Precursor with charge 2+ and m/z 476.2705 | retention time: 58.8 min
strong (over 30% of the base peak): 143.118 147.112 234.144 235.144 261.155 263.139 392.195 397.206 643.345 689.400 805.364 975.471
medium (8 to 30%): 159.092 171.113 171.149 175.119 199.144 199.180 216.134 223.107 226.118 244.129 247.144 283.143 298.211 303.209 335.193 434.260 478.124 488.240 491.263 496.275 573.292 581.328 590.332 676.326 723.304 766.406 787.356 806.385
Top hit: YVVVVMNK (confidence 99%)
PTMs: none
Molecular formula: C44H74N10O11S
Theoretical neutral mass: 950.5259 Da
Precursor mass error: +0.5 ppm
Bonds covered: 6 of 7
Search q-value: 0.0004
Residues whose order the peaks leave open: Y1-V2
Ions assigned:
147.112  y1
235.144  a2
244.129  y2-NH3
261.155  y2
263.139  b2
298.211  int. VVV
392.195  y3
491.263  y4
590.332  y5
689.400  y6

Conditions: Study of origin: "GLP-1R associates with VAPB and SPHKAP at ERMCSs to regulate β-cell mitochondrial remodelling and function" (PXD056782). The sample was sourced from Rattus norvegicus. Recorded for this sample: material: beta cell line (insulinoma cells); extract: anti-FLAG co-immunoprecipitate, on-bead tryptic digest. Enzyme used for proteolysis: trypsin. Which instrument and fragmentation? Q Exactive and HCD.